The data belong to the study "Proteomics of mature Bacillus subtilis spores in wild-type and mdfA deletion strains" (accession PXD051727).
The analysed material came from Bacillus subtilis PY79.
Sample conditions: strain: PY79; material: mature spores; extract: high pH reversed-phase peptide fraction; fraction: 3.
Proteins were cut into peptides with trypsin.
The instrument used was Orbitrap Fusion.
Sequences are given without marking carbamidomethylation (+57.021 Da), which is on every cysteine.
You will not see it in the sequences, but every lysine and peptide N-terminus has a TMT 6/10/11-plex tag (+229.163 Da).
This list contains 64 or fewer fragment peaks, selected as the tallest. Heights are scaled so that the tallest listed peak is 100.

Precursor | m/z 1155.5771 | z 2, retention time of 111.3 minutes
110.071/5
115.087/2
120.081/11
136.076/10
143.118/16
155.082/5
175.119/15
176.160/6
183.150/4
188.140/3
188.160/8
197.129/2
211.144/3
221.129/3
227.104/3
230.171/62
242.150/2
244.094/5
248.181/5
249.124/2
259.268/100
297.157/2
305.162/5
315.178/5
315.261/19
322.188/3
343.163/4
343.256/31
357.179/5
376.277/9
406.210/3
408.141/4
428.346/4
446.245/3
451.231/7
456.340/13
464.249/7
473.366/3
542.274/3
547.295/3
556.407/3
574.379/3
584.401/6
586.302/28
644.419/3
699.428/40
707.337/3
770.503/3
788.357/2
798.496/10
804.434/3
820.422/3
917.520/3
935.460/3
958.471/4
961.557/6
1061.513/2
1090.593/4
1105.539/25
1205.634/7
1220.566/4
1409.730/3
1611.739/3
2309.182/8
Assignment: LIQDVYEDFGLSDYTFR (prob. 99%)
Modifications: only the fixed ones
Calculated monoisotopic mass: 2309.1419 Da
Intensity explained: 60%
Cleavages seen: 14 of 16
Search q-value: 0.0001
Protein: Threonine--tRNA ligase 1 (thrS, P18255)
Protein positions: 407-423
Precursor neutral mass: 2309.140 Da
Stretches of unproven order: S12-D13, Y14-T15
Annotated peaks: 230.171 -> whole tag | 699.428 -> b(4) | 343.256 -> b(1) | 586.302 -> y(4) | 1105.539 -> y(9) | 315.261 -> a(1) | 175.119 -> y(1) | 456.340 -> b(2) | 120.081 -> immonium F | 798.496 -> b(5) | 136.076 -> immonium Y | 1205.634 -> b(8) | 584.401 -> b(3) | 961.557 -> b(6) | 244.094 -> QD internal | 305.162 -> y(2)-17 | 357.179 -> IQD internal | 1220.566 -> y(10) | 958.471 -> y(8) | 343.163 -> QDV internal | 428.346 -> a(2) | 408.141 -> YED internal | 1090.593 -> b(7) | 1409.730 -> b(10) | 221.129 -> TF-28 internal | 1611.739 -> y(13) | 406.210 -> y(3)-17 | 556.407 -> a(3) | 770.503 -> a(5) | 322.188 -> y(2) | 788.357 -> y(6) | 242.150 -> IQ internal | 249.124 -> TF internal